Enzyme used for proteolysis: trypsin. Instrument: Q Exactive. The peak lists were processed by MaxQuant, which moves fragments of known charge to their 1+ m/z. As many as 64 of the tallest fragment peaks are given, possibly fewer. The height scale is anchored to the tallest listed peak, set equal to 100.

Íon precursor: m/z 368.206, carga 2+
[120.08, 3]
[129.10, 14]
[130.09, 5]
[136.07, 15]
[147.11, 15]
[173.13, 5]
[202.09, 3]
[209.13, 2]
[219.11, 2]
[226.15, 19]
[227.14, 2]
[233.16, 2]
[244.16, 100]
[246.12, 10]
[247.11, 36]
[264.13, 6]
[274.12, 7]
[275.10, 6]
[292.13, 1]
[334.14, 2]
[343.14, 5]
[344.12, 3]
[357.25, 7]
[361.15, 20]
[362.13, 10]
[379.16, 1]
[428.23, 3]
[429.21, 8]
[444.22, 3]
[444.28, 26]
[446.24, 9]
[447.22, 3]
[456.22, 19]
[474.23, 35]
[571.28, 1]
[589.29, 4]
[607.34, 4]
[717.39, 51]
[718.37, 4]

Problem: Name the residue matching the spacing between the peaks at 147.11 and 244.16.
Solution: The observed gap, 97.05, agrees with the residue mass of proline (P), 97.05.

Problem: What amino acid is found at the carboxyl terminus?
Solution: K, lysine.

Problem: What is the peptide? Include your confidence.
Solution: AGYTVPK - 95%

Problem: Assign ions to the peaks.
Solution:
y1	147.11
y2	244.16
y4	444.28
y5	607.34
b3	292.13
b6	589.29
y1-H2O	129.10
y1-NH3	130.09
y2-H2O	226.15
y2-NH3	227.14
b3-H2O	274.12
b5-H2O	474.23
b6-H2O	571.28
a3	264.13
imm. Y	136.07

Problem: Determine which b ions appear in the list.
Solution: b3 and b6.

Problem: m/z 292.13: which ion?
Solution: The signal at m/z 292.13 corresponds to b3, namely the first 3 residues (AGY), charge 1+.